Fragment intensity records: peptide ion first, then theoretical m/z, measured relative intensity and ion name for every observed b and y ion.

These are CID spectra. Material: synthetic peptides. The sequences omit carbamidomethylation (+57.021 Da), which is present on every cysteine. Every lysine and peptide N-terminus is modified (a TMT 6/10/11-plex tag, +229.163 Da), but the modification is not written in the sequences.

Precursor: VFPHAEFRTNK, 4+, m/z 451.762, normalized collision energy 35
m/z 329.24 I 50 [b1+]
m/z 341.86 I 290 [y6+++]
m/z 355.71 I 360 [b4++]
m/z 365.54 I 10 [y7+++]
m/z 376.28 I 30 [y1+]
m/z 391.23 I 90 [b5++]
m/z 405.23 I 30 [b8+++]
m/z 411.23 I 60 [y8+++]
m/z 438.91 I 30 [b9+++]
m/z 443.58 I 30 [y9+++]
m/z 455.75 I 30 [b6++]
m/z 476.31 I 450 [b2+]
m/z 476.92 I 170 [b10+++]
m/z 490.32 I 20 [y2+]
m/z 492.60 I 20 [y10+++]
m/z 512.29 I 240 [y6++]
m/z 529.29 I 30 [b7++]
m/z 547.81 I 1000 [y7++]
m/z 573.36 I 170 [b3+]
m/z 591.37 I 40 [y3+]
m/z 607.34 I 10 [b8++]
m/z 616.34 I 240 [y8++]
m/z 664.87 I 40 [y9++]
m/z 738.40 I 20 [y10++]

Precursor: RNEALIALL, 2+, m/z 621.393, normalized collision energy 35
m/z 245.19 I 30 [y2+]
m/z 350.70 I 30 [b4++]
m/z 386.27 I 20 [b1+]
m/z 407.24 I 180 [b5++]
m/z 463.78 I 490 [b6++]
m/z 499.30 I 760 [b7++]
m/z 500.31 I 770 [b2+]
m/z 542.39 I 120 [y5+]
m/z 555.85 I 1000 [b8++]
m/z 613.43 I 40 [y6+]
m/z 629.36 I 20 [b3+]
m/z 700.39 I 20 [b4+]
m/z 813.48 I 90 [b5+]
m/z 926.56 I 100 [b6+]
m/z 997.60 I 160 [b7+]
m/z 1110.68 I 10 [b8+]

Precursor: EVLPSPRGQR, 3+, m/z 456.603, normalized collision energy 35
m/z 175.12 I 140 [y1+]
m/z 303.18 I 20 [y2+]
m/z 307.18 I 110 [y5++]
m/z 350.70 I 20 [y6++]
m/z 359.21 I 460 [b1+]
m/z 360.20 I 170 [y3+]
m/z 399.22 I 160 [y7++]
m/z 458.28 I 40 [b2+]
m/z 505.30 I 490 [y9++]
m/z 533.32 I 60 [b8++]
m/z 571.37 I 1000 [b3+]
m/z 597.35 I 680 [b9++]
m/z 613.35 I 30 [y5+]
m/z 668.42 I 10 [b4+]
m/z 755.45 I 130 [b5+]
m/z 797.44 I 40 [y7+]

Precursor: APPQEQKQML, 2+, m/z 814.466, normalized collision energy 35
m/z 301.21 I 100 [b1+]
m/z 398.26 I 10 [b2+]
m/z 615.84 I 70 [y8++]
m/z 619.37 I 40 [b7++]
m/z 623.37 I 10 [b4+]
m/z 664.37 I 1000 [y9++]
m/z 683.40 I 80 [b8++]
m/z 748.46 I 130 [y4+]
m/z 752.41 I 40 [b5+]
m/z 876.52 I 60 [y5+]
m/z 880.47 I 10 [b6+]
m/z 1005.56 I 40 [y6+]
m/z 1133.62 I 10 [y7+]
m/z 1230.67 I 40 [y8+]
m/z 1327.72 I 330 [y9+]